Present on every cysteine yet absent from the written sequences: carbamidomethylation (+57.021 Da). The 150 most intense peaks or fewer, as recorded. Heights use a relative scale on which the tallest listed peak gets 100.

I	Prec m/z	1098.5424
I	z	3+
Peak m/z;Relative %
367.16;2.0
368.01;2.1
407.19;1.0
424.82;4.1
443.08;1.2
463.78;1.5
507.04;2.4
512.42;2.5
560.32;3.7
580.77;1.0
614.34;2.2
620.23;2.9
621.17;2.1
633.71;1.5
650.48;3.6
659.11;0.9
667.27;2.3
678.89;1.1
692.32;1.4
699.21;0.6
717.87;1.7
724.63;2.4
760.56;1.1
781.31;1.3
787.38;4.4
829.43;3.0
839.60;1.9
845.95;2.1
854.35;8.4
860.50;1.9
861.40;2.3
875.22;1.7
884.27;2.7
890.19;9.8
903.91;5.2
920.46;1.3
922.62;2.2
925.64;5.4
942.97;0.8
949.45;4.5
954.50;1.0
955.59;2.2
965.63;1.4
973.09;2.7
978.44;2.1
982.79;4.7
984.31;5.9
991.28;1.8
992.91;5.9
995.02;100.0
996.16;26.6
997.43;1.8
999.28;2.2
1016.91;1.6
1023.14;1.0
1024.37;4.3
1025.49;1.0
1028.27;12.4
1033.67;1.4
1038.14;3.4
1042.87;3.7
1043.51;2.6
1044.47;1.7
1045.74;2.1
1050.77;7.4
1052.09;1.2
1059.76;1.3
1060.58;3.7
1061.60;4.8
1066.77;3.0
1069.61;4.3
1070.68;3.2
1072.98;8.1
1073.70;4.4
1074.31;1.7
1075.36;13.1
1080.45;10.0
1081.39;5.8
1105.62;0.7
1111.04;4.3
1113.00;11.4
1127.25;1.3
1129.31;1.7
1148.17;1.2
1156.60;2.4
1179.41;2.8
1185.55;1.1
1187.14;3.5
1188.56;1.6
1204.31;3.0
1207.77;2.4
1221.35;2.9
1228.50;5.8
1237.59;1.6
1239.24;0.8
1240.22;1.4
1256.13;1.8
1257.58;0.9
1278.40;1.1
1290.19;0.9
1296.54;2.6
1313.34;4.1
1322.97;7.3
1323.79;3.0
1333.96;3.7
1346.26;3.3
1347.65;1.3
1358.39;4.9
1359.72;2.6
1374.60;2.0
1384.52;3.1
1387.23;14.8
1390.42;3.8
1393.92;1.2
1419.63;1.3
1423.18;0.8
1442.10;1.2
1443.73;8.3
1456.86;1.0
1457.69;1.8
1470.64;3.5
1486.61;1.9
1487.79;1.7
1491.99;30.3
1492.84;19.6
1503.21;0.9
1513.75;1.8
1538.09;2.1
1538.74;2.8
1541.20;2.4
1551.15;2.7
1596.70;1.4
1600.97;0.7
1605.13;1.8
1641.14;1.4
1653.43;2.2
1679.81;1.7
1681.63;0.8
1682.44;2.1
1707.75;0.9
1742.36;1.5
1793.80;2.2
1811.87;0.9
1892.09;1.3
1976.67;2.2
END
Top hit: VLVPLGASTSGSQFLEPDGMFPNHIPNPEDK (prob. 90%)
PTMs: none | Calculated monoisotopic mass: 3292.6074 Da | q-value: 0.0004 | Protein match: phosphoglucomutase (alpha-D-glucose-1,6-bisphosphate-dependent) (KP509_39G013100, A0A8T2PY76) | Residues: 308-338 | Protein's organism: Ceratopteris richardii | Residues whose order the peaks leave open: V1-L2, P4-G6, S8-S10, Q13-E16, P17-N23, H24-K31
Peak labels: y28+++ at 995.02, y28++ at 1491.99, y29+++ at 1028.27, y19++ at 1113.00, y15++ at 854.35, y24++ at 1322.97, b10 at 925.64, y25++ at 1358.39, b11 at 982.79, y8 at 949.45, b12 at 1069.61, b7 at 650.48, b12 isotope at 1070.68, y20++ at 1156.60

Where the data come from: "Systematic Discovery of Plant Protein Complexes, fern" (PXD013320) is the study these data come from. Sample organism: Ceratopteris richardii. Sample conditions: run type: fraction series; material: frond extract; extract: native extract, size exclusion chromatography. Protein digestion was performed with trypsin. MS used: Orbitrap Fusion. Fragment tolerance: 0.5 m/z.